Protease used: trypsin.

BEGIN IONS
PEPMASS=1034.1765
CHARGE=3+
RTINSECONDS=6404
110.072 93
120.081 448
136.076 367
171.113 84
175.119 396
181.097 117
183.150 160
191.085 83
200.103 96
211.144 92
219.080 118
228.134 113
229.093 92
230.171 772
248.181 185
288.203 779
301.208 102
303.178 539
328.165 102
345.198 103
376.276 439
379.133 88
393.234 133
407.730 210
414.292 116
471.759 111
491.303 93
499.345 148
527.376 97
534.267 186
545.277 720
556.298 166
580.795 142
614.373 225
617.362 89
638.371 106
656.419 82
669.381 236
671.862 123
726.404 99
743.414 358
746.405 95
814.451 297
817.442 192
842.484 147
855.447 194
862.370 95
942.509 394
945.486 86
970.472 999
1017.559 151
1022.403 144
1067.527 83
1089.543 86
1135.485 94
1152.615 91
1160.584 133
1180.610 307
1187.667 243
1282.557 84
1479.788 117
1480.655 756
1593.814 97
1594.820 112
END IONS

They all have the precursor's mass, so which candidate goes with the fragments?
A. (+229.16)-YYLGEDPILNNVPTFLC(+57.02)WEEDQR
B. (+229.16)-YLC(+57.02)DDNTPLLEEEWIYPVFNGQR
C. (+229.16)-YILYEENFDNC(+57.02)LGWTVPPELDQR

A
Ion matches (b and y): 15 for A, 5 for B and 3 for C.

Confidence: 99%
Matched peaks:
- immonium F, 120.08
- immonium Y, 136.08
- y1, 175.12
- cleaved tag, 230.17
- y2, 303.18
- int NNV, 328.17
- b1, 393.23
- b2, 556.30
- b3, 669.38
- b4, 726.40
- b5, 855.45
- y6, 862.37
- b6, 970.47
- y7, 1022.40
- b7, 1067.53
- y8, 1135.49
- a8, 1152.62
- b8, 1180.61
- y9, 1282.56
- y11, 1480.66
Apparently also in the isolation window: (+229.16)-GLVDEAQM(+15.99)AFVVDYQGLTVAEITDLR/3 at m/z 1033.54, with y2 288.20, b3 499.35, b4 614.37, y5 617.36, b5 743.41, y6 746.41, b6 814.45, y7 817.44, b7 942.51, y9 1017.56, b8 1089.54, b9 1160.58, y11 1187.67, y14 1593.81